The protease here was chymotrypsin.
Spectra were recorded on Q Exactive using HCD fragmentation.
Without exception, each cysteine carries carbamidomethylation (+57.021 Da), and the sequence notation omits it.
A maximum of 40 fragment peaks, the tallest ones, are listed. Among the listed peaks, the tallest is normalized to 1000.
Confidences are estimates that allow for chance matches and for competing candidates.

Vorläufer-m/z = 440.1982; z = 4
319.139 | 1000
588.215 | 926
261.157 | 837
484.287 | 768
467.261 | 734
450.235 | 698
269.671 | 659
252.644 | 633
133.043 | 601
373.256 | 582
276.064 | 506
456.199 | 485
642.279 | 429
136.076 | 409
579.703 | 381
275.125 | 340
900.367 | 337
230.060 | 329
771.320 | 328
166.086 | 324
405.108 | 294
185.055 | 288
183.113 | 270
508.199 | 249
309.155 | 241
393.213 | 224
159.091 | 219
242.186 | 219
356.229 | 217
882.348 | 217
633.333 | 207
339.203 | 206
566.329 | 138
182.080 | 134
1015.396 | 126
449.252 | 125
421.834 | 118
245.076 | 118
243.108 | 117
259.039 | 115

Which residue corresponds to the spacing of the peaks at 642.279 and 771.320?
The separation is 129.041, consistent with glutamate (E) at residue mass 129.043.

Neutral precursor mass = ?
The calculation (m/z − 1.00728) × 4 returns 1756.764 Da.

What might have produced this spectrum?
1. KLNQVCDEEWHHY [very strong]

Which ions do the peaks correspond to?
133.043: immonium C(cam) | 136.076: immonium Y | 159.091: immonium W | 182.080: y1 | 242.186: b2 | 243.108: int. NQ | 245.076: int. DE | 275.125: int. HH | 276.064: int. CD | 319.139: y2 | 339.203: b3-NH3 | 356.229: b3 | 405.108: int. CDE | 456.199: y3 | 467.261: b4-NH3 | 484.287: b4 | 508.199: y7 2+ | 566.329: b5-NH3 | 588.215: y8 2+ | 642.279: y4 | 771.320: y5 | 882.348: y6-H2O | 900.367: y6 | 1015.396: y7

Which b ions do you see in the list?
b2, b3 and b4.

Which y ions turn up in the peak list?
y1, y2, y3, y4, y5, y6, y7 and y8.

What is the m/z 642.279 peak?
The m/z 642.279 peak is y4, meaning the last 4 residues (WHHY), charge 1+.

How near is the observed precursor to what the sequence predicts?
The calculated m/z comes out at 440.1980, for an error of +0.5 ppm.